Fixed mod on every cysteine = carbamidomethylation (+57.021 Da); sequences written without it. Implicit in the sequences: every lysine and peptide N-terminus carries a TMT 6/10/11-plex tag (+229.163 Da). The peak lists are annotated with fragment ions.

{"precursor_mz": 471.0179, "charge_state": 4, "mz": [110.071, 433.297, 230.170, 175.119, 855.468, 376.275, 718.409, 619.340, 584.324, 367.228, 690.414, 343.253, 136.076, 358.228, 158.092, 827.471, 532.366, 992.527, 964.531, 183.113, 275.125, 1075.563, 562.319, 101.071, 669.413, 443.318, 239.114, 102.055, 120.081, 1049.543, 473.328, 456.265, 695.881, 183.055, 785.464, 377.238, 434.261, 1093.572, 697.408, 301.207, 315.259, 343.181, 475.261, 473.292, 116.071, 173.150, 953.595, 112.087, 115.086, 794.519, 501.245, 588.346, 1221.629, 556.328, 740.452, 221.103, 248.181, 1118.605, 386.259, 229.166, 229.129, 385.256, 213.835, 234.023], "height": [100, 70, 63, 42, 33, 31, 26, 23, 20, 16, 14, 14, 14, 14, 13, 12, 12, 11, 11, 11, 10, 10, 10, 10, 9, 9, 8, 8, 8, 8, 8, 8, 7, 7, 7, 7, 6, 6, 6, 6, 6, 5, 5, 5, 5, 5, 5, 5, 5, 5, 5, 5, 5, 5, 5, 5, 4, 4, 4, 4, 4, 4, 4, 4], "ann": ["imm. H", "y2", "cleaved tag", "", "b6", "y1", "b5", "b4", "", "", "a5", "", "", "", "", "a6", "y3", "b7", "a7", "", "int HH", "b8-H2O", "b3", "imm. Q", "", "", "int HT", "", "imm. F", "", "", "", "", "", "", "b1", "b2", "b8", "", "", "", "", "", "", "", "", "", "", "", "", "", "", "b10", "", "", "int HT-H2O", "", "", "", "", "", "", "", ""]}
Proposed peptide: FGQGVHHTAGQVGK, 85%; alternatively FGQGVHHAASQVGK, 10%
Modifications: only the fixed ones; Theoretical neutral mass: 1880.0423 Da; Explained intensity: 60%; Bond coverage: 12 of 13; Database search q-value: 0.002; Protein match: Suprabasin (SBSN, Q6UWP8); Organism: Homo sapiens; Neutral mass: 1880.042 Da; Order not fixed by the main ion series: A9-G10

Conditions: Derived from Homo sapiens. Sample details: material: esophageal biopsy; multiplexed: Barrett's esophagus, paired adjacent normal and non-Barrett's control biopsies. Protease used: trypsin. MS instrument: Q Exactive HF-X. Fragments with a clear isotope pattern were recalculated as singly charged ions.